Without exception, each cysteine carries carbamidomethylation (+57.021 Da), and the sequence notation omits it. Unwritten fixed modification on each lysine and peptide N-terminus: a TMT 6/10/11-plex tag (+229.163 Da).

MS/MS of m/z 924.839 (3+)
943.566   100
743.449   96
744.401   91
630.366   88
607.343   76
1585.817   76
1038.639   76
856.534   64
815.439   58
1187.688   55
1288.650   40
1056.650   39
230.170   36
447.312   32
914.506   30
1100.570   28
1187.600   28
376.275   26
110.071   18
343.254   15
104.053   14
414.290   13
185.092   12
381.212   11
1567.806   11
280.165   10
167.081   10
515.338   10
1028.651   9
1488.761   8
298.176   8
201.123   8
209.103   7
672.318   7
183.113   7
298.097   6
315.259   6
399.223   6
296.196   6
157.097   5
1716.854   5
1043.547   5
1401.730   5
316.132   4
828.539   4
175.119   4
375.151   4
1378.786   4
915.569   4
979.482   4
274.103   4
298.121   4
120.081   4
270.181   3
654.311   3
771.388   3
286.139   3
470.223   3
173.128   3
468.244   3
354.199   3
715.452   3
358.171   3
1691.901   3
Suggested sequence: LATDLLSLMPSLTSGEVAHCAK, probability 0.99
Mods: only the fixed ones; Chemical formula: C115[13C]8H208N28[15N]2O37S2; Share of listed intensity explained: 95%; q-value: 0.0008; Neutral mass: 2771.495 Da; Stretches of unproven order: none
Ions assigned:
376.28 y1+
447.31 y2+
607.34 y3+
744.40 y4+
815.44 y5+
914.51 y6+
1043.55 y7+
1100.57 y8+
1187.60 y9+
1288.65 y10+
1401.73 y11+
1488.76 y12+
1585.82 y13+
1716.85 y14+
343.25 b1+
414.29 b2+
515.34 b3+
630.37 b4+
743.45 b5+
856.53 b6+
943.57 b7+
1056.65 b8+
1187.69 b9+
1567.81 y13-H2O+
1038.64 b8-H2O+
315.26 a1+
715.45 a5+
828.54 a6+
915.57 a7+
1028.65 a8+
157.10 int(PS-CO)
167.08 int(PS-H2O)
173.13 int(LS-CO)
183.11 int(LS-H2O)
185.09 int(PS)
201.12 int(LS)
209.10 int(AH)
274.10 int(SGE)
280.17 int(PSL-H2O)
286.14 int(GEV)
298.10 int(HC)
298.12 int(MPS-H2O)
298.18 int(PSL)
316.13 int(MPS)
375.15 int(TSGE)
399.22 int(PSLT)
104.05 Imm-M
110.07 Imm-H
230.17 cleaved tag

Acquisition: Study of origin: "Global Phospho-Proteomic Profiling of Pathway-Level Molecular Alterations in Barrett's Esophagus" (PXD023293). Sample origin: Homo sapiens. Pilot study mapping proteome and phosphoproteome changes in Barrett's esophagus lesions versus paired adjacent normal squamous tissue and biopsies from non-Barrett's patients. Two cohorts of ten biopsies each (discovery, deeply fractionated; validation, shallow) were TMT-multiplexed, with phosphopeptide enrichment. The sample: material: esophageal biopsy; multiplexed: Barrett's esophagus, paired adjacent normal and non-Barrett's control biopsies. Enzymatic digestion was performed using trypsin. The mass spectrometer used for acquisition was Q Exactive HF-X. Peaks come from MaxQuant's processed lists, in which most multiply charged fragments are given as 1+.